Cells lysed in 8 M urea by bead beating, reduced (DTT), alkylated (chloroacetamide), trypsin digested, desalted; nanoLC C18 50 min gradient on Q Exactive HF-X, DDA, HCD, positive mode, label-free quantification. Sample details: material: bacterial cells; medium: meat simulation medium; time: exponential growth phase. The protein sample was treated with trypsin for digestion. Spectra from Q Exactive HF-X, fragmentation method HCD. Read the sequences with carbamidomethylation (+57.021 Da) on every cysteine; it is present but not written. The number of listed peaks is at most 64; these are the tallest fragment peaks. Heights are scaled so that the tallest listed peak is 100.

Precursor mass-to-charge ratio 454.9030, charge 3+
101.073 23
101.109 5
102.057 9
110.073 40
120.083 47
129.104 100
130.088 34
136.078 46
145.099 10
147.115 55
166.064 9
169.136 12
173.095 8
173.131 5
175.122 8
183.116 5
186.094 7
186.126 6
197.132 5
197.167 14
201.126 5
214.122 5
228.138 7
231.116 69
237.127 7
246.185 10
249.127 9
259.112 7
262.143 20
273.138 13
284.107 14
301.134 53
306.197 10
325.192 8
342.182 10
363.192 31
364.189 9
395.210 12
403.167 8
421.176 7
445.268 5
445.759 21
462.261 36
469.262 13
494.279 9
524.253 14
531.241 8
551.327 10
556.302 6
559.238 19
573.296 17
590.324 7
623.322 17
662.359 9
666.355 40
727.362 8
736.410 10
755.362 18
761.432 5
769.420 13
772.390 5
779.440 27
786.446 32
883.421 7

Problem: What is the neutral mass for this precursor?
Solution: 1361.687 Da, from (m/z − 1.00728) × 3.

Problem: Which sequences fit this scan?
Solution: EFYHPVQVTDK 99%

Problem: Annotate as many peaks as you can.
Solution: y1 at 147.115; y2 at 262.143; y3 at 363.192; y4 at 462.261; y5 at 590.324; y7 at 786.446; y1-18 at 129.104; y1-17 at 130.088; y3-18(2+) at 173.095; y5-17 at 573.296; y7-17 at 769.420; b2-18 at 259.112; b4-18 at 559.238; b6-18 at 755.362; b7-18 at 883.421; a1 at 102.057; a2 at 249.127; internal-PV-28 at 169.136; internal-VT-28 at 173.131; internal-VT-18 at 183.116; internal-PV at 197.132; internal-VT at 201.126; internal-VQ at 228.138; internal-YH-28 at 273.138; internal-YH at 301.134; internal-PVQ at 325.192; imm(Q) at 101.073; imm(K) at 101.109; imm(H) at 110.073; imm(F) at 120.083; imm(Y) at 136.078
Probable co-eluting peptide: KIDFSAVK/2 at m/z 454.27, with y2 at 246.185; y5 at 551.327; b6 at 662.359; y6 at 666.355; b7 at 761.432; y7 at 779.440